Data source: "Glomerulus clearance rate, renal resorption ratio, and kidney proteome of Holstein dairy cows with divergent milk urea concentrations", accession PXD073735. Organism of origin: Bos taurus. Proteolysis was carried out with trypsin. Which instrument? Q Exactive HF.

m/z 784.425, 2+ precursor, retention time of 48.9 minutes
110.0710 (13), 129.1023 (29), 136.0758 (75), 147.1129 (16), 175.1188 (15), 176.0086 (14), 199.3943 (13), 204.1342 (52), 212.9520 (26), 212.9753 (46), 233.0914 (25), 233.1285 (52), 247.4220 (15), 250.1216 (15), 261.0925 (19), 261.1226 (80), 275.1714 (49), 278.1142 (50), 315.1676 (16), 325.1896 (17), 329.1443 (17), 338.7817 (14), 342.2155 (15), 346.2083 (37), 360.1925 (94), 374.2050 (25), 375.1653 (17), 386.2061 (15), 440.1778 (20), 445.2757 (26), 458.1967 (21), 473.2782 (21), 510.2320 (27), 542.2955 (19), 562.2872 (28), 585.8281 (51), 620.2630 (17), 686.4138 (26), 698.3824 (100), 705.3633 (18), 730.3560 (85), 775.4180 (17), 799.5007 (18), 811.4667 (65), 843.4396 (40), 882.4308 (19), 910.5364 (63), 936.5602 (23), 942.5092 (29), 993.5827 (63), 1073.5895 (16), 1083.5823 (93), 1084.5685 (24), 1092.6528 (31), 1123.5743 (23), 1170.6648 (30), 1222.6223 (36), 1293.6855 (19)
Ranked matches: {"TGSTEVGHLIQVAAGK": "99%"}
Molecular formula: C67H114N20O23
Share of listed intensity explained: 26%
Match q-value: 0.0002
Source protein: Aldehyde dehydrogenase, mitochondrial (ALDH2, P20000)
Position in protein: 264-279
Taxon: Bos taurus
Termini: one end was not made by the enzyme
Peak annotations: y1 at 147.1129, y2 at 204.1342, y3 at 275.1714, y4 at 346.2083, y5 at 445.2757, y7 at 686.4138, y8 at 799.5007, y9 at 936.5602, y10 at 993.5827, y11 at 1092.6528, b9 at 882.4308, b11 at 1123.5743, b11++ at 562.2872, b13 at 1293.6855, y1-H2O at 129.1023, b4-H2O at 329.1443, precursor-H2O++ at 775.4180, imm H at 110.0710